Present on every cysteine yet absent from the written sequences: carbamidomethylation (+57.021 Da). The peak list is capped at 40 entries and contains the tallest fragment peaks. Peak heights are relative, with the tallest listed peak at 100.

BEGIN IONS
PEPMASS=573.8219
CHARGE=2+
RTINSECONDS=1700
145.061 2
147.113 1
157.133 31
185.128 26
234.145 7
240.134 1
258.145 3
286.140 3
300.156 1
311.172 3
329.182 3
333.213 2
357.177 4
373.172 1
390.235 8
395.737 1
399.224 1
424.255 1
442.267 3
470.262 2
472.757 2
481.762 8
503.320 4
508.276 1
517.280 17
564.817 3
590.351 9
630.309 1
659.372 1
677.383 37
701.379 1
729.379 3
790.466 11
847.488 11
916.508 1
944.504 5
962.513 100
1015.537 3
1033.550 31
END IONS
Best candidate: LAN[Deamidated]GLSSLGVSK
Reliability: 0.99
Elemental formula: C49H87N13O18; Matched intensity: 96%; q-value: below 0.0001; Taxon: Ferrimicrobium acidiphilum; Observed mass: 1145.629 Da; Residues whose order the peaks leave open: none
Ions assigned:
147.11 → y1
157.13 → a2
185.13 → b2
234.15 → y2
240.13 → int GLS-H2O
258.15 → int GLS
286.14 → int N[Deamidated]GL
300.16 → b3
329.18 → a4
333.21 → y3
357.18 → b4
373.17 → int N[Deamidated]GLS
390.24 → y4
395.74 → y8^2
442.27 → a5
470.26 → b5
472.76 → y10-H2O^2
481.76 → y10^2
503.32 → y5
508.28 → y11-H2O^2
517.28 → y11^2
564.82 → p-H2O^2
590.35 → y6
659.37 → y7-H2O
677.38 → y7
790.47 → y8
847.49 → y9
944.50 → y10-H2O
962.51 → y10
1015.54 → y11-H2O
1033.55 → y11

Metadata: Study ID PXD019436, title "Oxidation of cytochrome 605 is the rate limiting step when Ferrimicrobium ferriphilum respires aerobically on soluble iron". Species sampled: Ferrimicrobium acidiphilum DSM 19497. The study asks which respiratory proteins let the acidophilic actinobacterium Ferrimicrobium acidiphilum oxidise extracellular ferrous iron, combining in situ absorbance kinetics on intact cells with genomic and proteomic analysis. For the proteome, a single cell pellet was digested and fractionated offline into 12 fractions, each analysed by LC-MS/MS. Experimental condition: strain: DSM 19497; material: cells. Peptides were produced with trypsin as the protease. MS instrument: Orbitrap Fusion | fragmentation: HCD.